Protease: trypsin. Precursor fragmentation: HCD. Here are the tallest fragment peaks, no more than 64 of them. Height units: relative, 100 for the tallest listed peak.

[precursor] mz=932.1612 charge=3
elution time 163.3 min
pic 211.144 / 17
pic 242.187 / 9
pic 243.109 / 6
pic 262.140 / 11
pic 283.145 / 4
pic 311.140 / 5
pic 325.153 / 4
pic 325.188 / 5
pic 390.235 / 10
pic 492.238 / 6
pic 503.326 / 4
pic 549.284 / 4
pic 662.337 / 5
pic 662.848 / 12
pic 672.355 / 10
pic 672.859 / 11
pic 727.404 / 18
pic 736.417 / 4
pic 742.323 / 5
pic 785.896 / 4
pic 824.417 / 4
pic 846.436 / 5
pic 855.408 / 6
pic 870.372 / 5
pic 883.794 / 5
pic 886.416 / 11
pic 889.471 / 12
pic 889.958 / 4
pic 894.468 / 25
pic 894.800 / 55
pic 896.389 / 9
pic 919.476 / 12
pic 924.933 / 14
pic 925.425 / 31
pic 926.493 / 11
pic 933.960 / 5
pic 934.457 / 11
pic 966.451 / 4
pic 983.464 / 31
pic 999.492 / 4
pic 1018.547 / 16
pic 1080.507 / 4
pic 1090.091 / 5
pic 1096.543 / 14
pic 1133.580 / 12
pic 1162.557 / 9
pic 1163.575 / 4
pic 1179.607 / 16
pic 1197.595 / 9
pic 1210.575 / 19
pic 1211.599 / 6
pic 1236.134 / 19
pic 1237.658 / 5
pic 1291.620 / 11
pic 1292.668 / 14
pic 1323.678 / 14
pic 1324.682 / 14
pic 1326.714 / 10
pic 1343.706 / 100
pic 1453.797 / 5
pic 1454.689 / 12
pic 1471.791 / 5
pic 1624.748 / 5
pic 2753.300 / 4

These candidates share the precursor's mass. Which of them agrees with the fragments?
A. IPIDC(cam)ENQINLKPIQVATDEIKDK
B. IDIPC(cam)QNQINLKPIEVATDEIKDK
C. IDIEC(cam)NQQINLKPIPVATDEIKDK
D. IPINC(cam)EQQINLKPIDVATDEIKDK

Pick D, IPINC(cam)EQQINLKPIDVATDEIKDK. b and y ions with a match: 9 for A, 6 for B, 7 for C and 19 for D.

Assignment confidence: secure, 98%
Labelled peaks: 211.144 [b2] | 242.187 [internal LK] | 262.140 [y2] | 325.188 [internal PIN] | 390.235 [y3] | 503.326 [y4] | 672.355 [y12 2+] | 672.859 [y12 2+ isotope] | 727.404 [y13-H2O 2+] | 736.417 [y13 2+] | 742.323 [internal PINC(cam)EQ] | 824.417 [y21 3+] | 855.408 [b7] | 894.468 [y23 3+] | 894.800 [y23 3+ isotope] | 919.476 [y8] | 926.493 [parent-NH3 3+] | 966.451 [b8-NH3] | 983.464 [b8] | 1018.547 [y9] | 1090.091 [y19-H2O 2+] | 1096.543 [b9] | 1133.580 [y10] | 1210.575 [b10] | 1236.134 [y21 2+] | 1292.668 [y22 2+] | 1323.678 [b11] | 1324.682 [b23 2+] | 1343.706 [y12] | 1453.797 [y13-H2O] | 1471.791 [y13]